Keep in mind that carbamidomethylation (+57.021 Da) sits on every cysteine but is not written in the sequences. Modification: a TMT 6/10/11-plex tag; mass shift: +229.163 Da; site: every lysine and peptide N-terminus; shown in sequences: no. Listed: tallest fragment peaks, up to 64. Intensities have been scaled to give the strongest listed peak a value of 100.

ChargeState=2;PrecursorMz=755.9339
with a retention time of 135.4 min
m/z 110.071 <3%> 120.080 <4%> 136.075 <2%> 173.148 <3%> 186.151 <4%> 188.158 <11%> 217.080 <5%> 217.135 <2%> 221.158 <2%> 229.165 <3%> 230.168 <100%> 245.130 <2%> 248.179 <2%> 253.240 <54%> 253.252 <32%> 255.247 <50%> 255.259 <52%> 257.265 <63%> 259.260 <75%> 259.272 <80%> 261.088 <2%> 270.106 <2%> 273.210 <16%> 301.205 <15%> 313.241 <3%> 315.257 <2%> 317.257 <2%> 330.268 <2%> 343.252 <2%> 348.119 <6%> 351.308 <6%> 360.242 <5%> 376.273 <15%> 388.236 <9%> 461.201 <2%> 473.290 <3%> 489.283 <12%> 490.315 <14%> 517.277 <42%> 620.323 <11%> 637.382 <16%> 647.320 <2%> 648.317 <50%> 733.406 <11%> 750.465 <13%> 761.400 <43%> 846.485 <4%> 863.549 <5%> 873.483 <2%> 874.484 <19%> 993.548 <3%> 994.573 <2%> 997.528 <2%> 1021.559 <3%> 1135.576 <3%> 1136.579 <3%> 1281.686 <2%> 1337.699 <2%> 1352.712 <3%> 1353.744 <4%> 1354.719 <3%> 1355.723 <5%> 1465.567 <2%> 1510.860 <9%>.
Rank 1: ASEMLLFNK 99%
Modified residues: only the fixed ones; Elemental formula: C63[13C]8H117N13[15N]2O18S; Theoretical neutral mass: 1509.8631 Da; Mass error: -6.5 ppm; Explained intensity: 46%; Bonds covered: 8 of 8; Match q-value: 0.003; From protein: Uncharacterized protein (MGAL_10B040977, A0A8B6FPG3); Neutral mass: 1509.853 Da
Peak annotations:
y(1)	376.273
y(2)	490.315
y(3)	637.382
y(4)	750.465
y(5)	863.549
b(1)	301.205
b(2)	388.236
b(3)	517.277
b(4)	648.317
b(5)	761.400
b(6)	874.484
b(7)	1021.559
y(2)-NH3	473.290
a(1)	273.210
a(2)	360.242
a(3)	489.283
a(4)	620.323
a(5)	733.406
a(6)	846.485
precursor	1510.860
int SEM	348.119
int SEML	461.201
F immonium	120.080
cleaved tag	230.168

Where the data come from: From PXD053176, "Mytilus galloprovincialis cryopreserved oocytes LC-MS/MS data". This one is from Mytilus galloprovincialis. Recorded for this sample: material: oocytes; multiplexed conditions: seawater control, DMSO 1.5 M, ethylene glycol 1.5 M, each cryoprotectant with flash freezing or monitored slow freezing; fraction: 7. The peptides come from proteins digested with trypsin. The instrument was LTQ Orbitrap Elite.